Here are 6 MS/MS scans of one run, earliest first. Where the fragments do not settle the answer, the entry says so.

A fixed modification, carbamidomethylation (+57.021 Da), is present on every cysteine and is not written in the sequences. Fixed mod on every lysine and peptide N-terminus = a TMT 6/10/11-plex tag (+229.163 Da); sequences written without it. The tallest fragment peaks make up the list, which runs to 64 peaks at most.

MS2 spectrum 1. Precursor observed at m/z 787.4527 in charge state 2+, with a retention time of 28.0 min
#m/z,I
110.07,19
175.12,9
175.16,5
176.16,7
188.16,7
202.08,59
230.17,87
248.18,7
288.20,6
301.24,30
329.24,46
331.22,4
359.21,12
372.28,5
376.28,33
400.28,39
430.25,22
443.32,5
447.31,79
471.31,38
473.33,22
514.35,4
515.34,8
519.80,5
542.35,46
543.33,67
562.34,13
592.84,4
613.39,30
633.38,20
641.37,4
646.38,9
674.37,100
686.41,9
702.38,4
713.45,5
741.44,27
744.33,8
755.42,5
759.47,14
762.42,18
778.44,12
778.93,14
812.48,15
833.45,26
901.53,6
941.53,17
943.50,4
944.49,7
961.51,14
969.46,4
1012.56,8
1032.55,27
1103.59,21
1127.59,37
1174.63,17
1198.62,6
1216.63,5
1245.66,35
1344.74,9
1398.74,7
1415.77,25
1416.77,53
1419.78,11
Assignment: VAAAAQAEADAK
Match confidence: 99%
Fragment annotation:
| m/z | ion |
|---|---|
| 376.28 | y1 |
| 447.31 | y2 |
| 562.34 | y3 |
| 633.38 | y4 |
| 762.42 | y5 |
| 833.45 | y6 |
| 961.51 | y7 |
| 1032.55 | y8 |
| 1103.59 | y9 |
| 1174.63 | y10 |
| 1245.66 | y11 |
| 329.24 | b1 |
| 400.28 | b2 |
| 471.31 | b3 |
| 542.35 | b4 |
| 613.39 | b5 |
| 741.44 | b6 |
| 812.48 | b7 |
| 941.53 | b8 |
| 1012.56 | b9 |
| 1127.59 | b10 |
| 1198.62 | b11 |
| 943.50 | y7-H2O |
| 944.49 | y7-NH3 |
| 301.24 | a1 |
| 372.28 | a2 |
| 443.32 | a3 |
| 514.35 | a4 |
| 713.45 | a6 |
| 778.44 | precursor-H2O^2 |
| 778.93 | precursor-NH3^2 |
| 230.17 | tag ion |

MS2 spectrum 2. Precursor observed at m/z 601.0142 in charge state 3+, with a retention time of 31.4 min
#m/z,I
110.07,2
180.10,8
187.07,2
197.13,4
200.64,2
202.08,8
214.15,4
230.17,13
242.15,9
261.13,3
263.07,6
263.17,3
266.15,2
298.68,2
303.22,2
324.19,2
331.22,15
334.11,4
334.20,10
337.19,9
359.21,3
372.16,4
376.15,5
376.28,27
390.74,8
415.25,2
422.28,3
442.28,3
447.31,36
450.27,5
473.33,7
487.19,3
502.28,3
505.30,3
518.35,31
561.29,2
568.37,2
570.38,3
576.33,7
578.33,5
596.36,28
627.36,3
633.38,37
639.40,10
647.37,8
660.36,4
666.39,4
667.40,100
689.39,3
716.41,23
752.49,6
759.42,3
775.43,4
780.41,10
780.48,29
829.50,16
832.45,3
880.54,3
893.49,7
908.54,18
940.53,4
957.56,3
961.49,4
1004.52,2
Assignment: TPPAAIQLM[+15.9949]DAAK
Match confidence: 99%
Fragment annotation:
| m/z | ion |
|---|---|
| 376.28 | y1 |
| 447.31 | y2 |
| 518.35 | y3 |
| 633.38 | y4 |
| 780.41 | y5 |
| 893.49 | y6 |
| 331.22 | b1 |
| 596.36 | b4 |
| 667.40 | b5 |
| 780.48 | b6 |
| 908.54 | b7 |
| 716.41 | y5-CH4SO |
| 829.50 | y6-CH4SO |
| 957.56 | y7-CH4SO |
| 1004.52 | y7-NH3 |
| 502.28 | y7-H2O^2 |
| 303.22 | a1 |
| 568.37 | a4 |
| 639.40 | a5 |
| 752.49 | a6 |
| 880.54 | a7 |
| 187.07 | internal-DA |
| 214.15 | internal-IQ-CO |
| 242.15 | internal-IQ |
| 261.13 | internal-LM[+15.9949] |
| 263.07 | internal-M[+15.9949]D |
| 266.15 | internal-PPA |
| 334.11 | internal-M[+15.9949]DA |
| 337.19 | internal-PPAA |
| 376.15 | internal-LM[+15.9949]D |
| 450.27 | internal-PPAAI |
| 578.33 | internal-PPAAIQ |
| 230.17 | tag ion |

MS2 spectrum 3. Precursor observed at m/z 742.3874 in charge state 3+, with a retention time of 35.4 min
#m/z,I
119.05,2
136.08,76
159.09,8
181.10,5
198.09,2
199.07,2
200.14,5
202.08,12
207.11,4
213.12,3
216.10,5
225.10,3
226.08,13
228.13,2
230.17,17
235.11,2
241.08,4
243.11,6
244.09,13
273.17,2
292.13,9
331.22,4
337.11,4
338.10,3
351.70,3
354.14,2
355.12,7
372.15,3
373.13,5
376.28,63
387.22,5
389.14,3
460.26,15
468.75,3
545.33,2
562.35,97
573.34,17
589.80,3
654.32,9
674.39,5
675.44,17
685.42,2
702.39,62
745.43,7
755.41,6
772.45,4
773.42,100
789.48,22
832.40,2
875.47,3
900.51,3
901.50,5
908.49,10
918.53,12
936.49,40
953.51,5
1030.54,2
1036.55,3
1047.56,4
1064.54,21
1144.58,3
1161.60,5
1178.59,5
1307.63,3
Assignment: TELEAYQNEENLWK
Match confidence: 99%
Fragment annotation:
| m/z | ion |
|---|---|
| 376.28 | y1 |
| 562.35 | y2 |
| 675.44 | y3 |
| 789.48 | y4 |
| 918.53 | y5 |
| 1047.56 | y6 |
| 1161.60 | y7 |
| 331.22 | b1 |
| 460.26 | b2 |
| 573.34 | b3 |
| 702.39 | b4 |
| 773.42 | b5 |
| 936.49 | b6 |
| 1064.54 | b7 |
| 1178.59 | b8 |
| 1307.63 | b9 |
| 545.33 | y2-NH3 |
| 273.17 | y2-NH3^2 |
| 772.45 | y4-NH3 |
| 900.51 | y5-H2O |
| 901.50 | y5-NH3 |
| 1030.54 | y6-NH3 |
| 1144.58 | y7-NH3 |
| 755.41 | b5-H2O |
| 674.39 | a4 |
| 745.43 | a5 |
| 908.49 | a6 |
| 1036.55 | a7 |
| 200.14 | internal-NL-CO |
| 207.11 | internal-AY-CO |
| 216.10 | internal-NE-CO |
| 226.08 | internal-NE-H2O |
| 228.13 | internal-NL |
| 235.11 | internal-AY |
| 243.11 | internal-QN |
| 244.09 | internal-NE |
| 292.13 | internal-YQ |
| 354.14 | internal-QNE-H2O |
| 355.12 | internal-NEE-H2O |
| 372.15 | internal-QNE |
| 373.13 | internal-NEE |
| 136.08 | Y immonium |
| 159.09 | W immonium |
| 230.17 | tag ion |

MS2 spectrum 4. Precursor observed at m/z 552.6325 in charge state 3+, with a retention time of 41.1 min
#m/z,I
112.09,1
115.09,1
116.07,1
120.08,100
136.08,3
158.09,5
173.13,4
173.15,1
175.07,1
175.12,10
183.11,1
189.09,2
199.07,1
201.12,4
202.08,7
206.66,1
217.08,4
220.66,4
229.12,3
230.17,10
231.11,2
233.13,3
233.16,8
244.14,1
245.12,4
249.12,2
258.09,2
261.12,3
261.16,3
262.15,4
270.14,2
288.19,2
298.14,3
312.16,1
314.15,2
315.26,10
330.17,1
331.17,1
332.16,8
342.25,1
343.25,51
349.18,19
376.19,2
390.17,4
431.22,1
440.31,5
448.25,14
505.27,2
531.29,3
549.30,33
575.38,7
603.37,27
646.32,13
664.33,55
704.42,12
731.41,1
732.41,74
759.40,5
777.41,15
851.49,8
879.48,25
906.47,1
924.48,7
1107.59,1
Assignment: LPYEFLDTVSSR
Match confidence: 99%
Fragment annotation:
| m/z | ion |
|---|---|
| 175.12 | y1 |
| 262.15 | y2 |
| 349.18 | y3 |
| 448.25 | y4 |
| 549.30 | y5 |
| 664.33 | y6 |
| 777.41 | y7 |
| 924.48 | y8 |
| 343.25 | b1 |
| 440.31 | b2 |
| 603.37 | b3 |
| 732.41 | b4 |
| 879.48 | b5 |
| 1107.59 | b7 |
| 158.09 | y1-NH3 |
| 244.14 | y2-H2O |
| 245.12 | y2-NH3 |
| 331.17 | y3-H2O |
| 332.16 | y3-NH3 |
| 431.22 | y4-NH3 |
| 531.29 | y5-H2O |
| 646.32 | y6-H2O |
| 759.40 | y7-H2O |
| 906.47 | y8-H2O |
| 315.26 | a1 |
| 575.38 | a3 |
| 704.42 | a4 |
| 851.49 | a5 |
| 173.13 | internal-TV-CO |
| 175.07 | internal-SS |
| 183.11 | internal-TV-H2O |
| 189.09 | internal-DT-CO |
| 199.07 | internal-DT-H2O |
| 201.12 | internal-TV |
| 217.08 | internal-DT |
| 229.12 | internal-LD |
| 233.13 | internal-PY-CO |
| 233.16 | internal-FL-CO |
| 261.12 | internal-PY |
| 261.16 | internal-FL |
| 312.16 | internal-LDT-H2O |
| 330.17 | internal-LDT |
| 376.19 | internal-FLD |
| 390.17 | internal-PYE |
| 112.09 | R-NH3 immonium |
| 120.08 | F immonium |
| 136.08 | Y immonium |
| 230.17 | tag ion |

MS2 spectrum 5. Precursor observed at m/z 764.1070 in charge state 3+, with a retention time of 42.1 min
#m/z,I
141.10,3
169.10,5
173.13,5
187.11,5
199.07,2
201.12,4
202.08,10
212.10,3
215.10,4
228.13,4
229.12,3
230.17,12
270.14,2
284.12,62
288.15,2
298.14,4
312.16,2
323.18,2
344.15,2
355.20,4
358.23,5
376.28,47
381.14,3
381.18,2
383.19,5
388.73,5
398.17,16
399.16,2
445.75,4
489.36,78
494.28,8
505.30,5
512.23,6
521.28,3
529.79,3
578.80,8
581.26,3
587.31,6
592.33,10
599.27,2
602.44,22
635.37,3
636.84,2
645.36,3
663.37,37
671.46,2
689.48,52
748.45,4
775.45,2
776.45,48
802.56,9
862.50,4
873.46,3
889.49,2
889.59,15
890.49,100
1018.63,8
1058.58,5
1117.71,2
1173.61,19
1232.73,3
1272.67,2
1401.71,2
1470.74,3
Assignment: QFSAINPADVESISILK
Match confidence: 99%
Fragment annotation:
| m/z | ion |
|---|---|
| 376.28 | y1 |
| 489.36 | y2 |
| 602.44 | y3 |
| 689.48 | y4 |
| 802.56 | y5 |
| 889.59 | y6 |
| 1018.63 | y7 |
| 1117.71 | y8 |
| 1232.73 | y9 |
| 358.23 | b1 |
| 505.30 | b2 |
| 592.33 | b3 |
| 663.37 | b4 |
| 776.45 | b5 |
| 890.49 | b6 |
| 1058.58 | b8 |
| 1173.61 | b9 |
| 1272.67 | b10 |
| 1401.71 | b11 |
| 671.46 | y4-H2O |
| 645.36 | b4-H2O |
| 873.46 | b6-NH3 |
| 1470.74 | b12-H2O |
| 635.37 | a4 |
| 748.45 | a5 |
| 862.50 | a6 |
| 141.10 | internal-PA-CO |
| 169.10 | internal-PA |
| 173.13 | internal-SI-CO |
| 187.11 | internal-DV-CO |
| 201.12 | internal-SI |
| 212.10 | internal-NP |
| 215.10 | internal-DV |
| 228.13 | internal-IN |
| 229.12 | internal-VE |
| 270.14 | internal-SIS-H2O |
| 284.12 | internal-PAD |
| 288.15 | internal-SIS |
| 344.15 | internal-DVE |
| 383.19 | internal-PADV |
| 398.17 | internal-NPAD |
| 512.23 | internal-PADVE |
| 599.27 | internal-PADVES |
| 230.17 | tag ion |

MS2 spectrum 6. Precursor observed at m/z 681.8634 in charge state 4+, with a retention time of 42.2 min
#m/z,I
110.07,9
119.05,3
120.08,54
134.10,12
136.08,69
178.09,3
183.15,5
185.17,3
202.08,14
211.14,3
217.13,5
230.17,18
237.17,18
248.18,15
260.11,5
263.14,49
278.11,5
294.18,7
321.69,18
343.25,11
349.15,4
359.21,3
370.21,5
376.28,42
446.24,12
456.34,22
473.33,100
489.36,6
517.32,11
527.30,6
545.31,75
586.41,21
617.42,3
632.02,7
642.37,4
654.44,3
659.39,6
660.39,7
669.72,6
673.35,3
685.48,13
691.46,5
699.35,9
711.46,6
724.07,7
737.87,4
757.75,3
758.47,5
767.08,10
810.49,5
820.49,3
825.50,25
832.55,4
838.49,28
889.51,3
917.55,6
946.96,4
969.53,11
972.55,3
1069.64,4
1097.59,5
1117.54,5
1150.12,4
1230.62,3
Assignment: ESVPPVMQENGFYNAFVLPK
Match confidence: 75%
Also possible: ESVPPVMQENGFYNAFVIPK 15%
These differ only by I and L, which have the same mass.
Fragment annotation under the best match:
| m/z | ion |
|---|---|
| 376.28 | y1 |
| 473.33 | y2 |
| 237.17 | y2^2 |
| 586.41 | y3 |
| 685.48 | y4 |
| 832.55 | y5 |
| 359.21 | b1 |
| 446.24 | b2 |
| 545.31 | b3 |
| 642.37 | b4 |
| 838.49 | b6 |
| 969.53 | b7 |
| 1097.59 | b8 |
| 527.30 | b3-H2O |
| 517.32 | a3 |
| 810.49 | a6 |
| 183.15 | internal-LP-CO |
| 211.14 | internal-LP |
| 260.11 | internal-MQ |
| 278.11 | internal-YN |
| 294.18 | internal-VPP |
| 349.15 | internal-YNA |
| 120.08 | F immonium |
| 136.08 | Y immonium |
| 230.17 | tag ion |

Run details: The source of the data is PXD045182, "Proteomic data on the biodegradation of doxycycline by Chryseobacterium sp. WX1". Sample organism: Chryseobacterium sp. P567. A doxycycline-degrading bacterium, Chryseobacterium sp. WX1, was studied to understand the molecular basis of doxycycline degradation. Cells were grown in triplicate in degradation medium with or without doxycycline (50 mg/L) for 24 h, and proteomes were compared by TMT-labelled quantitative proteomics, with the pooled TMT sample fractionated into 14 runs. Sample conditions: strain: WX1; material: cells; time: 24 h; medium: doxycycline degradation medium. Digestion of the proteins employed trypsin. The fragmentation method was HCD, and the measurements were made on Orbitrap Exploris 480.